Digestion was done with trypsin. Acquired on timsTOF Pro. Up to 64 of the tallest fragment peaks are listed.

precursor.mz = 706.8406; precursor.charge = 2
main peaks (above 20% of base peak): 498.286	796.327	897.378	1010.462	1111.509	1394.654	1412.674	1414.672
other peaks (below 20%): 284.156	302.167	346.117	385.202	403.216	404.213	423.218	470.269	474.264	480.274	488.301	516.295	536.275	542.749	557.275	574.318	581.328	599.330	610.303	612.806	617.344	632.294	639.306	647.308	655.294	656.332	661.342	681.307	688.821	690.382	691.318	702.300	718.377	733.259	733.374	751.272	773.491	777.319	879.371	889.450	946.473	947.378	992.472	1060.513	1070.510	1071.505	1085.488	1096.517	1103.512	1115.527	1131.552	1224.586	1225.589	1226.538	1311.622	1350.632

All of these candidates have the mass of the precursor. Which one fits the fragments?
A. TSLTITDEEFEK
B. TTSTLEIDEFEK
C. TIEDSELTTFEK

Option: A; peptide: TSLTITDEEFEK. The b and y ions that match come to 14 for A, 3 for B and 3 for C.

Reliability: 99%
Explained peaks:
b3-H2O: 284.156
b3: 302.167
b4-H2O: 385.202
b4: 403.216
y3: 423.218
a5: 488.301
b5-H2O: 498.286
b5: 516.295
b6-H2O: 599.330
y10 2+: 612.806
b6: 617.344
y11-H2O 2+: 647.308
y11 2+: 656.332
y5: 681.307
y6: 796.327
y7-H2O: 879.371
y7: 897.378
y8-H2O: 992.472
y8: 1010.462
y9: 1111.509
y10: 1224.586
y10 M+1: 1225.589
y11: 1311.622
p: 1412.674